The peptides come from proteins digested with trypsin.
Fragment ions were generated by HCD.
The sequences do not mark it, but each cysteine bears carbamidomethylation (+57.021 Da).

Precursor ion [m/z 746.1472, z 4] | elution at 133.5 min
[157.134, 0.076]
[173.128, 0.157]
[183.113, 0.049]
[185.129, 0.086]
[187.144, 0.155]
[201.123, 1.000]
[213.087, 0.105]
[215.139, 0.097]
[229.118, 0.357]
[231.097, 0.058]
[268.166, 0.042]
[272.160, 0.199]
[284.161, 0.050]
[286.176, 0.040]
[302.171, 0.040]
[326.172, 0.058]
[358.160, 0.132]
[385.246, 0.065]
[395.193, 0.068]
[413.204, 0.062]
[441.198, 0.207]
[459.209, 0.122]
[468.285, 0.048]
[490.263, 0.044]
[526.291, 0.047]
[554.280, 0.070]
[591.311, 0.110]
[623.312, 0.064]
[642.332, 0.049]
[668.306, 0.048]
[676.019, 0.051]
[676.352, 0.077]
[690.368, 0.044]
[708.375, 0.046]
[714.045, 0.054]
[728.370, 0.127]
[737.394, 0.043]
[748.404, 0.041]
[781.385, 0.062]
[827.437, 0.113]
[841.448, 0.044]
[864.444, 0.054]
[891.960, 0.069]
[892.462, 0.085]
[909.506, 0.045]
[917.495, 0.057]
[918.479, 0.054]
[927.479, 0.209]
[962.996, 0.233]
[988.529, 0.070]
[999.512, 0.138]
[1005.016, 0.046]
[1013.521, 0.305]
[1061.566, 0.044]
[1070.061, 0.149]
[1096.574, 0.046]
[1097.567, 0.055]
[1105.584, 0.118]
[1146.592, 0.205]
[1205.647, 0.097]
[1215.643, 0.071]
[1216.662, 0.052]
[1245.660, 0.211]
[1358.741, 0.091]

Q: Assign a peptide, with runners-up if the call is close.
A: DLETISLALTAAETGHIVFGTLHTNSAAK
Confidence in the match: high, 99%

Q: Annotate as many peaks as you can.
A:
  157.134 int. LA-28
  185.129 int. LA
  187.144 int. TI-28
  201.123 a2
  213.087 int. ET-18
  215.139 int. TI
  229.118 b2
  231.097 int. ET
  268.166 int. ALT-18
  272.160 y3-17
  284.161 int. TIS-18
  286.176 int. ALT
  302.171 int. TIS
  358.160 b3
  385.246 int. ISLA
  441.198 b4-18
  459.209 b4
  490.263 y5
  554.280 b5-18
  591.311 y6
  642.332 y19^3
  676.019 y20^3
  676.352 y20^3 M+1
  728.370 y7
  737.394 y22^3
  748.404 y14^2
  827.437 y16^2
  841.448 y8
  891.960 y17^2
  892.462 y17^2 M+1
  927.479 y18^2
  962.996 y19^2
  999.512 y10
  1005.016 y20-17^2
  1013.521 y20^2
  1070.061 y21^2
  1096.574 y22-18^2
  1105.584 y22^2
  1146.592 y11
  1205.647 y24^2
  1245.660 y12
  1358.741 y13

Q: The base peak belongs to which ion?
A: That peak, m/z 201.123, is a2: the first 2 residues (DL), charge 1+, minus CO.

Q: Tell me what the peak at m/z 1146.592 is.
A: At m/z 1146.592 the ion is y11, which denotes the last 11 residues (FGTLHTNSAAK), charge 1+.

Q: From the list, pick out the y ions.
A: y5, y6, y7, y8, y10, y11, y12, y13, y14, y16, y17, y18, y19, y20, y21, y22 and y24.

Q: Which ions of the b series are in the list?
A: b2, b3 and b4.